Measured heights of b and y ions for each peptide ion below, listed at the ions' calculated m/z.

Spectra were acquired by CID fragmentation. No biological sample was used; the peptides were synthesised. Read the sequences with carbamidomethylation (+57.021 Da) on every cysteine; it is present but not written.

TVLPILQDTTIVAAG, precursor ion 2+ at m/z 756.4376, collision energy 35
314.207	33	b3+
317.182	50	y4+
524.344	33	b5+
632.361	17	y7+
637.428	67	b6+
747.388	67	y8+
765.487	50	b7+
875.447	33	y9+
988.531	33	y10+
1082.609	17	b10+
1195.693	100	b11+
1198.668	50	y12+
1294.762	100	b12+

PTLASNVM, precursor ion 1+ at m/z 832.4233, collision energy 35
312.192	2	b3+
363.170	3	y3+
383.229	6	b4+
450.202	5	y4+
470.261	5	b5+
521.239	5	y5+
584.304	13	b6+
634.323	4	y6+
683.372	100	b7+
735.371	2	y7+

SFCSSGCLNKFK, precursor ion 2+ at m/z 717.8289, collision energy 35
235.108	4	b2+
294.181	9	y2+
395.138	7	b3+
405.221	1	y6++
422.276	6	y3+
433.731	2	y7++
477.247	3	y8++
482.170	2	b4+
520.763	4	y9++
536.319	12	y4+
569.202	3	b5+
571.242	8	b10++
600.779	100	y10++
626.224	3	b6+
644.776	2	b11++
649.403	8	y5+
674.313	12	y11++
786.255	2	b7+
809.434	7	y6+
866.455	32	y7+
899.339	4	b8+
953.487	32	y8+
1013.382	4	b9+
1040.519	52	y9+
1141.476	7	b10+
1200.550	23	y10+
1288.545	18	b11+

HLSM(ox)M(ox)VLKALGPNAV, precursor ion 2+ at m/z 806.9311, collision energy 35
251.150	9	b2+
338.182	3	b3+
400.219	16	y4+
441.774	6	y9++
457.241	25	y5+
485.218	3	b4+
486.754	3	b8++
491.308	3	y10++
522.272	12	b9++
564.826	22	y11++
570.325	19	y6+
607.325	12	b11++
632.253	22	b5+
638.344	6	y12++
641.362	22	y7+
655.852	16	b12++
681.860	12	y13++
712.873	16	b13++
731.321	28	b6+
738.402	12	y14++
748.392	100	b14++
769.457	25	y8+
844.406	22	b7+
882.541	9	y9+
972.501	12	b8+
981.609	9	y10+
1043.538	9	b9+
1128.645	12	y11+
1156.622	38	b10+
1213.643	9	b11+
1362.712	19	y13+

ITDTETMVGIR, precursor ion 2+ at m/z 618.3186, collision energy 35
175.119	4	y1+
215.139	20	b2+
288.203	8	y2+
330.166	8	b3+
338.694	2	y6++
345.224	67	y3+
403.215	2	y7++
431.214	21	b4+
444.293	42	y4+
453.739	5	y8++
511.253	24	y9++
560.256	28	b5+
561.777	18	y10++
575.333	32	y5+
661.304	12	b6+
676.381	76	y6+
792.344	15	b7+
805.424	40	y7+
891.413	30	b8+
906.471	28	y8+
948.434	9	b9+
1021.498	100	y9+
1061.518	16	b10+
1122.546	16	y10+

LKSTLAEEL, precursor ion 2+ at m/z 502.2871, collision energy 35
242.186	41	b2+
261.145	33	y2+
372.219	48	b7++
390.187	37	y3+
430.266	26	b4+
436.740	89	b8++
445.745	7	y8++
461.224	44	y4+
543.350	81	b5+
574.308	22	y5+
614.387	85	b6+
675.356	7	y6+
743.430	96	b7+
762.388	63	y7+
872.472	100	b8+
890.483	11	y8+

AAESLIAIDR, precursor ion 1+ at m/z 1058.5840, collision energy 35
472.240	7	b5+
474.267	2	y4+
585.324	10	b6+
587.351	5	y5+
656.361	13	b7+
700.435	8	y6+
769.445	8	b8+
787.467	100	y7+
884.472	2	b9+
916.510	7	y8+
987.547	4	y9+